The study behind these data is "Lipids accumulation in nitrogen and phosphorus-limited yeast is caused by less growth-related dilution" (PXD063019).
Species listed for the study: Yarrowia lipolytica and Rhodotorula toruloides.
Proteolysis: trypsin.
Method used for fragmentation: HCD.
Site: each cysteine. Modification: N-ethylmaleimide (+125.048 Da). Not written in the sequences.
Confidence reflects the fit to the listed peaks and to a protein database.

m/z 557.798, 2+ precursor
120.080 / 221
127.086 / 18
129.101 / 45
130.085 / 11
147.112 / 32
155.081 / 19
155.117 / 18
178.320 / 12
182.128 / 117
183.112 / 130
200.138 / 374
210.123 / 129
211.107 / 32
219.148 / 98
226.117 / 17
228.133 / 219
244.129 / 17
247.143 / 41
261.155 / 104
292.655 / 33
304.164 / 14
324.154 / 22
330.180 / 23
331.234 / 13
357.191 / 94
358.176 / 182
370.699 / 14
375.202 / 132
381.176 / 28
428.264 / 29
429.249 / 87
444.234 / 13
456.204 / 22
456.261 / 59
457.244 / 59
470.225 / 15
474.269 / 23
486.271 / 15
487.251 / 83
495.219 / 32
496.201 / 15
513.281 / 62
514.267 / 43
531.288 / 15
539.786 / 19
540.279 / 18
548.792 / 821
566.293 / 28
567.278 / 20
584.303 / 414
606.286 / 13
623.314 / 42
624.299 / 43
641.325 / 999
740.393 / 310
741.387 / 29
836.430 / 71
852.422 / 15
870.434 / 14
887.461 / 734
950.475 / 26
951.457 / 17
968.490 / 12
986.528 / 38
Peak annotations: 641.325 -> y6+, 548.792 -> p-H2O++, 887.461 -> y8+, 584.303 -> y5+, 200.138 -> a2+, 740.393 -> y7+, 120.080 -> immonium F, 228.133 -> b2+, 358.176 -> b3-NH3+, 375.202 -> b3+, 210.123 -> b2-H2O+, 261.155 -> y2+, 219.148 -> int. VF-CO, 357.191 -> b3-H2O+, 487.251 -> y4+, 836.430 -> b8-H2O+, 513.281 -> b5-H2O+, 456.261 -> b4-H2O+, 457.244 -> b4-NH3+, 129.101 -> y1-H2O+, 624.299 -> y6-NH3+, 514.267 -> b5-NH3+, 623.314 -> y6-H2O+, 247.143 -> int. VF, 986.528 -> y9+, 292.655 -> y5++, 211.107 -> b2-NH3+, 147.112 -> y1+, 566.293 -> y5-H2O+, 381.176 -> int. GPPE, 950.475 -> b9-H2O+, 474.269 -> b4+, 324.154 -> int. PPE, 567.278 -> y5-NH3+, 155.081 -> int. GP, 127.086 -> int. GP-CO, 244.129 -> y2-NH3+, 951.457 -> b9-NH3+, 470.225 -> y4-NH3+, 531.288 -> b5+, 304.164 -> int. FVG, 370.699 -> y7++, 870.434 -> y8-NH3+, 444.234 -> y8++, 968.490 -> b9+, 130.085 -> y1-NH3+
Sequence: QVFVGPPENK (prob. 0.99)
Mods: none; Monoisotopic mass: 1113.5819 Da; Intensity explained: 90%; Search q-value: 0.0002; From protein: Eukaryotic translation initiation factor 3 subunit C (NIP1, A0A511KBN6); Residues: 712-721; Precursor neutral mass: 1113.581 Da; Order not shown by the fragments: P7-E8